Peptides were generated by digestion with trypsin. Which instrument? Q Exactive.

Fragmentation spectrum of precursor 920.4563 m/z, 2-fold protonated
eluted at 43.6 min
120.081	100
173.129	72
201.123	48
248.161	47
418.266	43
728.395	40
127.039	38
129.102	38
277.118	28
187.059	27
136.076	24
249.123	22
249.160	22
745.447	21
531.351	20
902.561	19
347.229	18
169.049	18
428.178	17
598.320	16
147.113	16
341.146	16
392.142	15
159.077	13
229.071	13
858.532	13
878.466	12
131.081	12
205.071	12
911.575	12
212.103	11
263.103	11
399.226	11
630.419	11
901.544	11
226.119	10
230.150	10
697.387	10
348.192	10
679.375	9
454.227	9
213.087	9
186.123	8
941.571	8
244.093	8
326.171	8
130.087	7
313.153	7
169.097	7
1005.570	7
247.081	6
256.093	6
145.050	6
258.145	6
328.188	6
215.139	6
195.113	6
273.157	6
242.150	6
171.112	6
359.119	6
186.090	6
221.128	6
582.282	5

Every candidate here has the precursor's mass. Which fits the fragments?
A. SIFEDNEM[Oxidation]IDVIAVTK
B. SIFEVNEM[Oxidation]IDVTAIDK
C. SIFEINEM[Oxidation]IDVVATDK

A: SIFEDNEM[Oxidation]IDVIAVTK.

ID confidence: 99%
Explained peaks:
mz,ion
147.113,y1
248.161,y2
347.229,y3
418.266,y4
531.351,y5
630.419,y6
745.447,y7
858.532,y8
1005.570,y9
201.123,b2
348.192,b3
129.102,y1-H2O
130.087,y1-NH3
230.150,y2-H2O
941.571,y9-CH4SO
173.129,a2
171.112,AV internal
244.093,NE internal
249.123,FE-CO internal
277.118,FE internal
328.188,IDV internal
359.119,EDN internal
399.226,DVIA internal
120.081,imm(F)